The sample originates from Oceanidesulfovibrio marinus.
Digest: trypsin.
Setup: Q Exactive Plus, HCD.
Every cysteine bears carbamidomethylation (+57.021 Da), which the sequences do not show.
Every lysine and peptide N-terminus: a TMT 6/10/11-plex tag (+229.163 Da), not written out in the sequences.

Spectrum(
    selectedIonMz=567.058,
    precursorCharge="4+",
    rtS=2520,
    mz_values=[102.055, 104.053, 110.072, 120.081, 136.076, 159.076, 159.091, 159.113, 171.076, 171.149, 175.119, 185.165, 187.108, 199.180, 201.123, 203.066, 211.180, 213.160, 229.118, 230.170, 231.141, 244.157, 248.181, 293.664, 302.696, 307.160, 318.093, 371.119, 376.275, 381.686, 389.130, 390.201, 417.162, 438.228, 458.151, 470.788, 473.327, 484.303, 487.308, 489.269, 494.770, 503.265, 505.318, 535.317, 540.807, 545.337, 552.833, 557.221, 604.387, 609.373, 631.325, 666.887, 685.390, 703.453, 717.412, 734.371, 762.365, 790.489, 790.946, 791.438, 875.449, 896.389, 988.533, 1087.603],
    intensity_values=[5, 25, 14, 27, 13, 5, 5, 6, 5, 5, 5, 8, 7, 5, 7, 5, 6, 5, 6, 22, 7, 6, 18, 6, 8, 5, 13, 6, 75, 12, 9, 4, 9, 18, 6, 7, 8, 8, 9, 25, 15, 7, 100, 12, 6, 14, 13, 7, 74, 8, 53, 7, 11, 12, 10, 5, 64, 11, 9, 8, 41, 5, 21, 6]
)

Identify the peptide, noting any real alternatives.
EGSQMLIVSDDASVVEK (high, 99%)

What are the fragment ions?
102.06 is Imm-E, 104.05 is Imm-M, 159.08 is internal-AS, 159.11 is internal-VS-CO, 185.17 is internal-IV-CO, 187.11 is internal-VS, 201.12 is internal-VE-CO, 203.07 is internal-SD, 213.16 is internal-IV, 229.12 is internal-VE, 230.17 is tag ion, 244.16 is y2-H2O^2, 302.70 is y3^2, 318.09 is internal-SDD, 376.28 is y1, 389.13 is internal-SDDA, 417.16 is internal-VSDD, 487.31 is y2-H2O, 503.27 is b3, 505.32 is y2, 604.39 is y3, 631.33 is b4, 703.45 is y4, 734.37 is a5, 762.37 is b5, 790.49 is y5, 875.45 is b6, 988.53 is b7, 1087.60 is b8